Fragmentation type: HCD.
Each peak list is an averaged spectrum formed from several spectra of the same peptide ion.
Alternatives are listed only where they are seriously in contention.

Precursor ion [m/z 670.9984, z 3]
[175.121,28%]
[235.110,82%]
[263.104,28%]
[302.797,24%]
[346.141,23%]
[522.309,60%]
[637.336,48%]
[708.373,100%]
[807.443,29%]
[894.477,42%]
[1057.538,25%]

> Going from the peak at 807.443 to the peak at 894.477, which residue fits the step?
The residue matching the gap of 87.034 is serine (S), residue mass 87.032.

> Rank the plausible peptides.
  DFTINSLYYSVADFTVR | 0.99

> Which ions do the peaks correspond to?
175.12 = y1; 522.31 = y4; 637.34 = y5; 708.37 = y6; 807.44 = y7; 894.48 = y8; 1057.54 = y9; 263.10 = b2; 346.14 = b3-H2O; 235.11 = a2

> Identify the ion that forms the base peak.
m/z 708.373 is y6: the last 6 residues (ADFTVR), charge 1+.

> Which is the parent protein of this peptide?
Poly(A) polymerase I (pcnB, P0ABF1), residues 162 to 178.